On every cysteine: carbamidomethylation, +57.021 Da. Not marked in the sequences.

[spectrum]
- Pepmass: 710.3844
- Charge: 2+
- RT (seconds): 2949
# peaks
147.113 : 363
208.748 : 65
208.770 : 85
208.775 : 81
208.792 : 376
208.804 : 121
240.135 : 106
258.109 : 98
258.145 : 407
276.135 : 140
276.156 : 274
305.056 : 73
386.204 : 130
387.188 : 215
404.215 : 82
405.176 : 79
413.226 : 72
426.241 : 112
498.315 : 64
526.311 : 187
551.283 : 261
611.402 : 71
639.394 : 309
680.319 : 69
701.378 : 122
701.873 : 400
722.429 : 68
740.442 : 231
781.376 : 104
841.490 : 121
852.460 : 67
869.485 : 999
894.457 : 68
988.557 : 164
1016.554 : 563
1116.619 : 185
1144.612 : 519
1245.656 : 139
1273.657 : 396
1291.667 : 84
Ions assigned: y1+ +K at 147.113, y2+ +E at 276.156, y3+ +Q at 404.215, y4+ +F at 551.283, y6+ +TE at 781.376, y7+ +L at 894.457, b3+ +RQQ at 413.226, b4+ +I at 526.311, b5+ +L at 639.394, b6+ +T at 740.442, b7+ +E at 869.485, b8+ +F at 1016.554, b9+ +Q at 1144.612, b10+ +E at 1273.657, y2-H2O+ at 258.145, y3-H2O+ at 386.204, y3-NH3+ at 387.188, y10-H2O+ at 1245.656, b6-H2O+ at 722.429, b7-NH3+ at 852.460, b7-H2O++ at 426.241, a4+ at 498.315, a5+ at 611.402, a7+ at 841.490, a8+ at 988.557, a9+ at 1116.619, parent-H2O++ at 701.378, parent-NH3++ at 701.873, internal QE at 258.109, internal FQ at 276.135, internal EFQ at 405.176
Candidates, best first:
1. RQQILTEFQEK | high
Monoisotopic mass: 1418.7518 Da | Mass error: +1.7 ppm | Matched intensity: 87% | Bonds covered: 8 of 10 | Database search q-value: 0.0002 | Protein: Serine protease inhibitor A3N (Serpina3n, Q91WP6) | Location: 144-154

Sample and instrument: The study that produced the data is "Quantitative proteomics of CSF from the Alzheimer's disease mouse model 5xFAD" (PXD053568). The biological source of the sample is Mus musculus. Recorded for this sample: material: cerebrospinal fluid. Proteins were cut into peptides with trypsin. MS/MS on Q Exactive HF, fragmentation by HCD.